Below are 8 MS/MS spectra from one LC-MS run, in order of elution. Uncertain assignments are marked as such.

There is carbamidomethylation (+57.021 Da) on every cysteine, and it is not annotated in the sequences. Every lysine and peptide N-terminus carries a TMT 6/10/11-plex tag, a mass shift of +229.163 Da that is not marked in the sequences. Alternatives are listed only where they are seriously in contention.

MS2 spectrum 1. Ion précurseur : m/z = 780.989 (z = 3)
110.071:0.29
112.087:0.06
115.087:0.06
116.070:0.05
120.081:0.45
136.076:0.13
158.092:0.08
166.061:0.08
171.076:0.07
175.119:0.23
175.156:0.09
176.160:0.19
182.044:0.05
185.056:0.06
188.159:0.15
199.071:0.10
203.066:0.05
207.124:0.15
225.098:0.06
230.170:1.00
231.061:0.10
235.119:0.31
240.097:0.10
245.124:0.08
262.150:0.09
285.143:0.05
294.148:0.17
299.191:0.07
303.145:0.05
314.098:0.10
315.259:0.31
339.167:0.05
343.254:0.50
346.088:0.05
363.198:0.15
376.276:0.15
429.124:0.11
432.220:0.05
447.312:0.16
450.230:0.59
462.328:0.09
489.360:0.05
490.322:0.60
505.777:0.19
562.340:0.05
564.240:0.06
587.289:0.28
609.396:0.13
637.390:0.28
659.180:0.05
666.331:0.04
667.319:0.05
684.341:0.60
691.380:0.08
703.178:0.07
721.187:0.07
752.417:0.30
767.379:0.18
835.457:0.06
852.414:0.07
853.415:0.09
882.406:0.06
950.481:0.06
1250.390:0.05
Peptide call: IFFDT[+79.9663]DDDDDM[+15.9949]PHSTSR as its M+2 isotope
Match probability: 99%
Next best: none
Assignments:
110.071:0.29 imm. H
112.087:0.06 imm. R-NH3
115.087:0.06 unassigned
116.070:0.05 unassigned
120.081:0.45 imm. F
136.076:0.13 unassigned
158.092:0.08 y1-NH3
166.061:0.08 unassigned
171.076:0.07 unassigned
175.119:0.23 y1
175.156:0.09 unassigned
176.160:0.19 unassigned
182.044:0.05 unassigned
185.056:0.06 unassigned
188.159:0.15 unassigned
199.071:0.10 unassigned
203.066:0.05 internal DD-CO
207.124:0.15 internal PH-CO
225.098:0.06 internal HS
230.170:1.00 tag ion
231.061:0.10 internal DD
235.119:0.31 internal PH
240.097:0.10 unassigned
245.124:0.08 y2-NH3
262.150:0.09 y2
285.143:0.05 y5-H2O++
294.148:0.17 y5++
299.191:0.07 unassigned
303.145:0.05 unassigned
314.098:0.10 unassigned
315.259:0.31 a1
339.167:0.05 unassigned
343.254:0.50 b1
346.088:0.05 internal DDD
363.198:0.15 y3
376.276:0.15 unassigned
429.124:0.11 unassigned
432.220:0.05 y4-H2O
447.312:0.16 unassigned
450.230:0.59 y4
462.328:0.09 a2
489.360:0.05 unassigned
490.322:0.60 b2
505.777:0.19 unassigned
562.340:0.05 unassigned
564.240:0.06 unassigned
587.289:0.28 y5
609.396:0.13 a3
637.390:0.28 b3
659.180:0.05 unassigned
666.331:0.04 y6-H2O
667.319:0.05 y6-NH3
684.341:0.60 y6
691.380:0.08 unassigned
703.178:0.07 unassigned
721.187:0.07 unassigned
752.417:0.30 b4
767.379:0.18 y7-CH4SO
835.457:0.06 b5-H3PO4
852.414:0.07 unassigned
853.415:0.09 unassigned
882.406:0.06 y8-CH4SO
950.481:0.06 b6-H3PO4
1250.390:0.05 unassigned

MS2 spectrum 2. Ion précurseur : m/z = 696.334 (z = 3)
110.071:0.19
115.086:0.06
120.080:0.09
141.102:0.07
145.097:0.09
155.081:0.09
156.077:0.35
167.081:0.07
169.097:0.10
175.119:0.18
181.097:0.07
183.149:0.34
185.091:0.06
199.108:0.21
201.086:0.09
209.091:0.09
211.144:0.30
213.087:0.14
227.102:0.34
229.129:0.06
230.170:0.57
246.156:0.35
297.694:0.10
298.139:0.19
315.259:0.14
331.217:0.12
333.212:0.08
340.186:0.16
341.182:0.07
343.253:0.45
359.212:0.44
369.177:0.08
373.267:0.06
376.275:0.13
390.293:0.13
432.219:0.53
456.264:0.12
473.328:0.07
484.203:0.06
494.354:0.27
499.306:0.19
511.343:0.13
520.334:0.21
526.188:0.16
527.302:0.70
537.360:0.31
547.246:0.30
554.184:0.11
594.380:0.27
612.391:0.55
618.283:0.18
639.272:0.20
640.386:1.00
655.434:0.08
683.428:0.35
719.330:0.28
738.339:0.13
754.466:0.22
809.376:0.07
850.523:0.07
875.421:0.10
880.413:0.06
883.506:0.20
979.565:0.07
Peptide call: LPATAAEPEAAVIS[+79.9663]N[+0.9840]GEH
Match probability: 80%
Next best: none
Assignments:
110.071:0.19 imm. H
115.086:0.06 unassigned
120.080:0.09 unassigned
141.102:0.07 unassigned
145.097:0.09 unassigned
155.081:0.09 unassigned
156.077:0.35 y1
167.081:0.07 unassigned
169.097:0.10 unassigned
175.119:0.18 unassigned
181.097:0.07 unassigned
183.149:0.34 unassigned
185.091:0.06 unassigned
199.108:0.21 unassigned
201.086:0.09 unassigned
209.091:0.09 unassigned
211.144:0.30 unassigned
213.087:0.14 unassigned
227.102:0.34 unassigned
229.129:0.06 unassigned
230.170:0.57 tag ion
246.156:0.35 unassigned
297.694:0.10 unassigned
298.139:0.19 internal AEP
315.259:0.14 a1
331.217:0.12 unassigned
333.212:0.08 unassigned
340.186:0.16 unassigned
341.182:0.07 internal PATA
343.253:0.45 b1
359.212:0.44 unassigned
369.177:0.08 internal AAEP
373.267:0.06 unassigned
376.275:0.13 unassigned
390.293:0.13 unassigned
432.219:0.53 unassigned
456.264:0.12 unassigned
473.328:0.07 unassigned
484.203:0.06 unassigned
494.354:0.27 unassigned
499.306:0.19 unassigned
511.343:0.13 b3
520.334:0.21 unassigned
526.188:0.16 y5-H3PO4
527.302:0.70 unassigned
537.360:0.31 unassigned
547.246:0.30 unassigned
554.184:0.11 unassigned
594.380:0.27 b4-H2O
612.391:0.55 b4
618.283:0.18 y12-H3PO4++
639.272:0.20 y6-H3PO4
640.386:1.00 unassigned
655.434:0.08 a5
683.428:0.35 b5
719.330:0.28 unassigned
738.339:0.13 y7-H3PO4
754.466:0.22 b6
809.376:0.07 y8-H3PO4
850.523:0.07 unassigned
875.421:0.10 unassigned
880.413:0.06 y9-H3PO4
883.506:0.20 b7
979.565:0.07 unassigned

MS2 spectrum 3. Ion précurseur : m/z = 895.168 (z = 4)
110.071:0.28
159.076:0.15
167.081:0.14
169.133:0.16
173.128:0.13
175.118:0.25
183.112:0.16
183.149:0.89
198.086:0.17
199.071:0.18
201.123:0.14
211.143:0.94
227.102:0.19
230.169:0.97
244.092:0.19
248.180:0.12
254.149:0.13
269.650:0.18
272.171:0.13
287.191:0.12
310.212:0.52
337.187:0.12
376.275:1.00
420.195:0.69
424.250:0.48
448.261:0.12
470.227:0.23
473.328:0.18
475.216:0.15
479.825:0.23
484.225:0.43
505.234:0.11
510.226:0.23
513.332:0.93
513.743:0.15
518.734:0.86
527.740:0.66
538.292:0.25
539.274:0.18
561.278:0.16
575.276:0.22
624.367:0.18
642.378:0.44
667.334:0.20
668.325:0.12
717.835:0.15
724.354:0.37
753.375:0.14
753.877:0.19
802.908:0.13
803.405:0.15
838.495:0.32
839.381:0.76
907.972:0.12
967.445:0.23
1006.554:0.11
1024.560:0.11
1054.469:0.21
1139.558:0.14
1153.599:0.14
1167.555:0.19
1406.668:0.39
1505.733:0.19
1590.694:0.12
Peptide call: GHNEGN[+0.9840]QS[+79.9663]LIS[+79.9663]AEPIVVSSDEEGPVEHK
Match probability: 90%
Next best: none
Assignments:
110.071:0.28 imm. H
159.076:0.15 unassigned
167.081:0.14 unassigned
169.133:0.16 unassigned
173.128:0.13 unassigned
175.118:0.25 unassigned
183.112:0.16 unassigned
183.149:0.89 internal PI-CO
198.086:0.17 unassigned
199.071:0.18 unassigned
201.123:0.14 unassigned
211.143:0.94 internal PI
227.102:0.19 internal EP
230.169:0.97 tag ion
244.092:0.19 internal NE
248.180:0.12 unassigned
254.149:0.13 internal GPV
269.650:0.18 b3++
272.171:0.13 unassigned
287.191:0.12 b1
310.212:0.52 internal PIV
337.187:0.12 unassigned
376.275:1.00 y1
420.195:0.69 b6++
424.250:0.48 b2
448.261:0.12 y6++
470.227:0.23 unassigned
473.328:0.18 unassigned
475.216:0.15 b7-H2O++
479.825:0.23 unassigned
484.225:0.43 b7++
505.234:0.11 unassigned
510.226:0.23 unassigned
513.332:0.93 y2
513.743:0.15 unassigned
518.734:0.86 b8-H3PO4++
527.740:0.66 unassigned
538.292:0.25 b3
539.274:0.18 unassigned
561.278:0.16 unassigned
575.276:0.22 b9-H3PO4++
624.367:0.18 y3-H2O
642.378:0.44 y3
667.334:0.20 b4
668.325:0.12 unassigned
717.835:0.15 unassigned
724.354:0.37 b5
753.375:0.14 unassigned
753.877:0.19 unassigned
802.908:0.13 unassigned
803.405:0.15 unassigned
838.495:0.32 y5
839.381:0.76 b6
907.972:0.12 unassigned
967.445:0.23 b7
1006.554:0.11 y7-H2O
1024.560:0.11 y7
1054.469:0.21 unassigned
1139.558:0.14 unassigned
1153.599:0.14 y8
1167.555:0.19 unassigned
1406.668:0.39 unassigned
1505.733:0.19 unassigned
1590.694:0.12 unassigned

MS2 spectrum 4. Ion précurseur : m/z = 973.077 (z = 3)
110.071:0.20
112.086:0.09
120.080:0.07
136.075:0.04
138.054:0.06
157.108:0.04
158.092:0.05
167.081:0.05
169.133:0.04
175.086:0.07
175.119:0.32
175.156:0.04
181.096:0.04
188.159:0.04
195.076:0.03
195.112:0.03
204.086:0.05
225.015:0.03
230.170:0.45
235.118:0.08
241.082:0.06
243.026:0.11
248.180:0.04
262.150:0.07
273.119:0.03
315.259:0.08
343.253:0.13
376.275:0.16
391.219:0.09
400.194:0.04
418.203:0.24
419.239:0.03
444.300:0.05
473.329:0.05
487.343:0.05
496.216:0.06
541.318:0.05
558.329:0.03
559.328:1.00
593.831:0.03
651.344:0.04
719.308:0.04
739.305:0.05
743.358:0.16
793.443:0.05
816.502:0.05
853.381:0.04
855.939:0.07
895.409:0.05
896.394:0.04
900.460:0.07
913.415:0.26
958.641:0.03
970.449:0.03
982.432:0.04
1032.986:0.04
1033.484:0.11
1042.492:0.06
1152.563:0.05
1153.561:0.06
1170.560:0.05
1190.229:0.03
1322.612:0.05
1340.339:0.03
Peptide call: LTDPHRAPS[+79.9663]DTGS[+79.9663]LS[+79.9663]PPWDQDR
Match probability: 60%
Next best: LTDPHRAPS[+79.9663]DT[+79.9663]GSLS[+79.9663]PPWDQDR (prob. 35%)
Same sequence; the site is what is uncertain.
Assignments, taking the likeliest candidate:
110.071:0.20 imm. H
112.086:0.09 imm. R-NH3
120.080:0.07 unassigned
136.075:0.04 unassigned
138.054:0.06 unassigned
157.108:0.04 y1-H2O
158.092:0.05 y1-NH3
167.081:0.05 unassigned
169.133:0.04 unassigned
175.086:0.07 unassigned
175.119:0.32 y1
175.156:0.04 unassigned
181.096:0.04 unassigned
188.159:0.04 unassigned
195.076:0.03 unassigned
195.112:0.03 internal PP
204.086:0.05 unassigned
225.015:0.03 unassigned
230.170:0.45 tag ion
235.118:0.08 internal PH
241.082:0.06 unassigned
243.026:0.11 unassigned
248.180:0.04 unassigned
262.150:0.07 unassigned
273.119:0.03 y2-NH3
315.259:0.08 a1
343.253:0.13 b1
376.275:0.16 unassigned
391.219:0.09 internal PHR
400.194:0.04 y3-H2O
418.203:0.24 y3
419.239:0.03 unassigned
444.300:0.05 b2
473.329:0.05 unassigned
487.343:0.05 unassigned
496.216:0.06 internal PPWD
541.318:0.05 b3-H2O
558.329:0.03 unassigned
559.328:1.00 b3
593.831:0.03 b9-H3PO4++
651.344:0.04 b10-H3PO4++
719.308:0.04 y5
739.305:0.05 internal PPWDQD
743.358:0.16 unassigned
793.443:0.05 b5
816.502:0.05 unassigned
853.381:0.04 unassigned
855.939:0.07 unassigned
895.409:0.05 y7-H2O
896.394:0.04 y7-NH3
900.460:0.07 unassigned
913.415:0.26 y7
958.641:0.03 unassigned
970.449:0.03 unassigned
982.432:0.04 y8-H3PO4
1032.986:0.04 unassigned
1033.484:0.11 unassigned
1042.492:0.06 unassigned
1152.563:0.05 unassigned
1153.561:0.06 unassigned
1170.560:0.05 unassigned
1190.229:0.03 unassigned
1322.612:0.05 unassigned
1340.339:0.03 unassigned

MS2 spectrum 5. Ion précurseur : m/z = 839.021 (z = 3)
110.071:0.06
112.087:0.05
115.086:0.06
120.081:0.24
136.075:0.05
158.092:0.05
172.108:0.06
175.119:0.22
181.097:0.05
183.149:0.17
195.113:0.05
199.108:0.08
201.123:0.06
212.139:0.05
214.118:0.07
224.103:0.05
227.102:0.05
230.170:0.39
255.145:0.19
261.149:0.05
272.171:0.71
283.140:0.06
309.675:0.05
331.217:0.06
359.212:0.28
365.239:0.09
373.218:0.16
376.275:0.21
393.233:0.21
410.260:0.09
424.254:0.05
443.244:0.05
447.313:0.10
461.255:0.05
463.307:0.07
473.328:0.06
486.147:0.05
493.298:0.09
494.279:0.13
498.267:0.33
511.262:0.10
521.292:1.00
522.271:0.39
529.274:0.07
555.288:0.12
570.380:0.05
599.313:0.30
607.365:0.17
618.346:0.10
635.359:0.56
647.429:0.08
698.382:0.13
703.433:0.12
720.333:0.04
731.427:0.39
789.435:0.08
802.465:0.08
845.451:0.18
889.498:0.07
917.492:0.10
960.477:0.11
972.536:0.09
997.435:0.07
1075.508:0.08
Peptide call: EYIPGQPPLSQS[+79.9663]S[+79.9663]DSS[+79.9663]PTR
Match probability: 20%
Next best: EYIPGQPPLS[+79.9663]QS[+79.9663]SDSS[+79.9663]PTR (prob. 10%); EYIPGQPPLS[+79.9663]QSS[+79.9663]DSS[+79.9663]PTR (prob. 10%); EYIPGQPPLSQS[+79.9663]S[+79.9663]DS[+79.9663]SPTR (prob. 5%)
Same sequence; the site is what is uncertain.
Assignments, taking the likeliest candidate:
110.071:0.06 unassigned
112.087:0.05 imm. R-NH3
115.086:0.06 unassigned
120.081:0.24 unassigned
136.075:0.05 imm. Y
158.092:0.05 y1-NH3
172.108:0.06 unassigned
175.119:0.22 y1
181.097:0.05 unassigned
183.149:0.17 unassigned
195.113:0.05 unassigned
199.108:0.08 unassigned
201.123:0.06 unassigned
212.139:0.05 unassigned
214.118:0.07 unassigned
224.103:0.05 unassigned
227.102:0.05 unassigned
230.170:0.39 tag ion
255.145:0.19 unassigned
261.149:0.05 unassigned
272.171:0.71 unassigned
283.140:0.06 internal PGQ
309.675:0.05 unassigned
331.217:0.06 a1
359.212:0.28 b1
365.239:0.09 unassigned
373.218:0.16 y3
376.275:0.21 unassigned
393.233:0.21 unassigned
410.260:0.09 unassigned
424.254:0.05 unassigned
443.244:0.05 unassigned
447.313:0.10 unassigned
461.255:0.05 unassigned
463.307:0.07 unassigned
473.328:0.06 unassigned
486.147:0.05 unassigned
493.298:0.09 unassigned
494.279:0.13 a2
498.267:0.33 unassigned
511.262:0.10 unassigned
521.292:1.00 unassigned
522.271:0.39 b2
529.274:0.07 y5-H3PO4
555.288:0.12 unassigned
570.380:0.05 unassigned
599.313:0.30 unassigned
607.365:0.17 a3
618.346:0.10 unassigned
635.359:0.56 b3
647.429:0.08 unassigned
698.382:0.13 unassigned
703.433:0.12 unassigned
720.333:0.04 unassigned
731.427:0.39 unassigned
789.435:0.08 b5
802.465:0.08 unassigned
845.451:0.18 unassigned
889.498:0.07 a6
917.492:0.10 b6
960.477:0.11 unassigned
972.536:0.09 unassigned
997.435:0.07 unassigned
1075.508:0.08 unassigned

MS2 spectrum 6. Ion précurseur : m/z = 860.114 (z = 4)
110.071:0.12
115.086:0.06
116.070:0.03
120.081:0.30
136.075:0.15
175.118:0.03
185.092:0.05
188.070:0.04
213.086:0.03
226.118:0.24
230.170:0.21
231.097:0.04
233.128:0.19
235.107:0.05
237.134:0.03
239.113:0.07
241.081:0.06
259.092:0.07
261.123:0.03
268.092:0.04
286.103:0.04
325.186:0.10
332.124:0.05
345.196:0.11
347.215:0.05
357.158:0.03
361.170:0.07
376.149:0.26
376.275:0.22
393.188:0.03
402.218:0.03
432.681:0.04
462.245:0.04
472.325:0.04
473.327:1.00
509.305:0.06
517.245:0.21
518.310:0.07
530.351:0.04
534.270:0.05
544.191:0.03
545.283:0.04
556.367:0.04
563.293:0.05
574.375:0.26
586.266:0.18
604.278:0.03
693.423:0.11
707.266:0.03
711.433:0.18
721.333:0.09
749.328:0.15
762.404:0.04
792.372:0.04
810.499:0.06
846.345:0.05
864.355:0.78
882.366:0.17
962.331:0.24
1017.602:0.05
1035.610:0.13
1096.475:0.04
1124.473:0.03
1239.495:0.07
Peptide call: DGDS[+79.9663]YDPYDFS[+79.9663]DTEEEM[+15.9949]PQVHTPK as its M+1 isotope
Match probability: 65%
Next best: DGDS[+79.9663]YDPYDFSDT[+79.9663]EEEM[+15.9949]PQVHTPK as its M+1 isotope (prob. 30%)
Same sequence; the site is what is uncertain.
Assignments, taking the likeliest candidate:
110.071:0.12 imm. H
115.086:0.06 unassigned
116.070:0.03 unassigned
120.081:0.30 imm. F
136.075:0.15 imm. Y
175.118:0.03 unassigned
185.092:0.05 internal DP-CO
188.070:0.04 unassigned
213.086:0.03 internal DP
226.118:0.24 internal PQ
230.170:0.21 tag ion
231.097:0.04 internal TE
233.128:0.19 internal PY-CO
235.107:0.05 unassigned
237.134:0.03 internal VH
239.113:0.07 internal HT
241.081:0.06 internal EE-H2O
259.092:0.07 internal EE
261.123:0.03 internal PY
268.092:0.04 unassigned
286.103:0.04 unassigned
325.186:0.10 internal PQV
332.124:0.05 unassigned
345.196:0.11 b1
347.215:0.05 y4-H2O++
357.158:0.03 unassigned
361.170:0.07 unassigned
376.149:0.26 internal YDP
376.275:0.22 y1
393.188:0.03 unassigned
402.218:0.03 b2
432.681:0.04 unassigned
462.245:0.04 internal PQVH
472.325:0.04 unassigned
473.327:1.00 y2
509.305:0.06 y7-H2O++
517.245:0.21 b3
518.310:0.07 y7++
530.351:0.04 unassigned
534.270:0.05 unassigned
544.191:0.03 unassigned
545.283:0.04 unassigned
556.367:0.04 y3-H2O
563.293:0.05 internal PQVHT
574.375:0.26 y3
586.266:0.18 b4-H3PO4
604.278:0.03 unassigned
693.423:0.11 y4-H2O
707.266:0.03 unassigned
711.433:0.18 y4
721.333:0.09 unassigned
749.328:0.15 b5-H3PO4
762.404:0.04 unassigned
792.372:0.04 unassigned
810.499:0.06 y5
846.345:0.05 unassigned
864.355:0.78 b6-H3PO4
882.366:0.17 unassigned
962.331:0.24 b6
1017.602:0.05 y7-H2O
1035.610:0.13 y7
1096.475:0.04 unassigned
1124.473:0.03 b8-H3PO4
1239.495:0.07 b9-H3PO4

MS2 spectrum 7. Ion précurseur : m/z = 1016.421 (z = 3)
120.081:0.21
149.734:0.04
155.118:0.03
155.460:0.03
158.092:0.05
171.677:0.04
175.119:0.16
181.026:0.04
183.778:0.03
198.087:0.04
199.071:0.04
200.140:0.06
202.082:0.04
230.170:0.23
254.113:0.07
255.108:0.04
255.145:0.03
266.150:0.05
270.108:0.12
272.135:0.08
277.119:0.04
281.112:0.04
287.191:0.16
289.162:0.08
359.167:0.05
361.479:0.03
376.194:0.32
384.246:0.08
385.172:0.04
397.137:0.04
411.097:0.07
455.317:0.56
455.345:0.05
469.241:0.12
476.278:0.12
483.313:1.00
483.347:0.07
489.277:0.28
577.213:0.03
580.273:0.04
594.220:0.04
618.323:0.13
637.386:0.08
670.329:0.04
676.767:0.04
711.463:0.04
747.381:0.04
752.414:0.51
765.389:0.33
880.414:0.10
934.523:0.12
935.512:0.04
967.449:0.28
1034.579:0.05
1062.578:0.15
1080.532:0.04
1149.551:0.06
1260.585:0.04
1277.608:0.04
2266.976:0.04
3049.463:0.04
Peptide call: GPVPGDLS[+79.9663]QTS[+79.9663]EDQS[+79.9663]LSDFEISNR
Match probability: 65%
Next best: GPVPGDLS[+79.9663]QT[+79.9663]SEDQS[+79.9663]LSDFEISNR (prob. 25%); GPVPGDLSQT[+79.9663]S[+79.9663]EDQS[+79.9663]LSDFEISNR (prob. 10%)
Same sequence; the site is what is uncertain.
Assignments, taking the likeliest candidate:
120.081:0.21 imm. F
149.734:0.04 unassigned
155.118:0.03 unassigned
155.460:0.03 unassigned
158.092:0.05 y1-NH3
171.677:0.04 unassigned
175.119:0.16 y1
181.026:0.04 unassigned
183.778:0.03 unassigned
198.087:0.04 unassigned
199.071:0.04 unassigned
200.140:0.06 unassigned
202.082:0.04 internal SN
230.170:0.23 tag ion
254.113:0.07 unassigned
255.108:0.04 unassigned
255.145:0.03 unassigned
266.150:0.05 unassigned
270.108:0.12 internal PGD
272.135:0.08 y2-NH3
277.119:0.04 internal FE
281.112:0.04 unassigned
287.191:0.16 b1
289.162:0.08 y2
359.167:0.05 y3-NH3
361.479:0.03 unassigned
376.194:0.32 y3
384.246:0.08 b2
385.172:0.04 unassigned
397.137:0.04 unassigned
411.097:0.07 unassigned
455.317:0.56 a3
455.345:0.05 unassigned
469.241:0.12 unassigned
476.278:0.12 unassigned
483.313:1.00 b3
483.347:0.07 unassigned
489.277:0.28 y4
577.213:0.03 unassigned
580.273:0.04 unassigned
594.220:0.04 unassigned
618.323:0.13 y5
637.386:0.08 b5
670.329:0.04 unassigned
676.767:0.04 unassigned
711.463:0.04 unassigned
747.381:0.04 y6-H2O
752.414:0.51 b6
765.389:0.33 y6
880.414:0.10 y7
934.523:0.12 b8-H3PO4
935.512:0.04 unassigned
967.449:0.28 y8
1034.579:0.05 unassigned
1062.578:0.15 b9-H3PO4
1080.532:0.04 y9
1149.551:0.06 y10-H3PO4
1260.585:0.04 unassigned
1277.608:0.04 y11-H3PO4
2266.976:0.04 unassigned
3049.463:0.04 unassigned

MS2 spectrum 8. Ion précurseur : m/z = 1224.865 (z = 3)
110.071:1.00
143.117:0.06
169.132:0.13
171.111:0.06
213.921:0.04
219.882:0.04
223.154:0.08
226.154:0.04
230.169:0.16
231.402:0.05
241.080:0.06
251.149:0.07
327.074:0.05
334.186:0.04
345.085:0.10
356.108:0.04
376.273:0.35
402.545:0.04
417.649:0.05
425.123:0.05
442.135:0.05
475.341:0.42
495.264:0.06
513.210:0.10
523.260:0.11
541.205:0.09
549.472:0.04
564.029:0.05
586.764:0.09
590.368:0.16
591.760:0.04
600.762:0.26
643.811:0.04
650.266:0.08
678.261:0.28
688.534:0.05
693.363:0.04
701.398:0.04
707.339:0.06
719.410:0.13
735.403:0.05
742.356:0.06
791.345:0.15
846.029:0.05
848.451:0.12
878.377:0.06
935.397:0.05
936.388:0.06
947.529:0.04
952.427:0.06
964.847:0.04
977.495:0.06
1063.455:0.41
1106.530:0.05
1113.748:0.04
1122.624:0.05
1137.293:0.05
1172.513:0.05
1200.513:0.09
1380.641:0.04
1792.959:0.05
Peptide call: CDPHEATCY[+79.9663]DDGKTY[+79.9663]HVGEQWQK as its M+1 isotope
Match probability: 25%
Next best: CDPHEATCYDDGKT[+79.9663]Y[+79.9663]HVGEQWQK as its M+1 isotope (prob. 10%); CDPHEATCY[+79.9663]DDGKT[+79.9663]YHVGEQWQK as its M+1 isotope (prob. 5%)
Same sequence; the site is what is uncertain.
Assignments, taking the likeliest candidate:
110.071:1.00 imm. H
143.117:0.06 unassigned
169.132:0.13 unassigned
171.111:0.06 unassigned
213.921:0.04 unassigned
219.882:0.04 unassigned
223.154:0.08 unassigned
226.154:0.04 unassigned
230.169:0.16 unassigned
231.402:0.05 unassigned
241.080:0.06 unassigned
251.149:0.07 unassigned
327.074:0.05 unassigned
334.186:0.04 unassigned
345.085:0.10 unassigned
356.108:0.04 unassigned
376.273:0.35 unassigned
402.545:0.04 unassigned
417.649:0.05 unassigned
425.123:0.05 unassigned
442.135:0.05 unassigned
475.341:0.42 unassigned
495.264:0.06 unassigned
513.210:0.10 unassigned
523.260:0.11 unassigned
541.205:0.09 unassigned
549.472:0.04 unassigned
564.029:0.05 unassigned
586.764:0.09 unassigned
590.368:0.16 unassigned
591.760:0.04 b8-H2O++
600.762:0.26 b8++
643.811:0.04 unassigned
650.266:0.08 unassigned
678.261:0.28 unassigned
688.534:0.05 unassigned
693.363:0.04 unassigned
701.398:0.04 unassigned
707.339:0.06 unassigned
719.410:0.13 unassigned
735.403:0.05 unassigned
742.356:0.06 y9++
791.345:0.15 unassigned
846.029:0.05 unassigned
848.451:0.12 unassigned
878.377:0.06 unassigned
935.397:0.05 unassigned
936.388:0.06 unassigned
947.529:0.04 y5
952.427:0.06 unassigned
964.847:0.04 unassigned
977.495:0.06 unassigned
1063.455:0.41 unassigned
1106.530:0.05 y14-NH3++
1113.748:0.04 unassigned
1122.624:0.05 unassigned
1137.293:0.05 unassigned
1172.513:0.05 a8
1200.513:0.09 b8
1380.641:0.04 unassigned
1792.959:0.05 unassigned

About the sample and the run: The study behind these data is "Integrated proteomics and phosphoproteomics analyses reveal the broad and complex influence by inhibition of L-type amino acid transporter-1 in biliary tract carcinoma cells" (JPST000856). Organism(s): Homo sapiens. Four biliary tract cancer cell lines were treated with the LAT1-specific inhibitor JPH203 to examine changes in protein expression and phosphorylation signalling. Treated and control samples of each cell line were labelled with tandem mass tags and analysed as whole proteome and as IMAC-enriched phosphoproteome, each labelled set split into several fractions. Experimental condition: strain: KKU-100; material: biliary tract cancer cells; extract: IMAC phosphopeptide enrichment. The protease here was trypsin. Run on Q Exactive.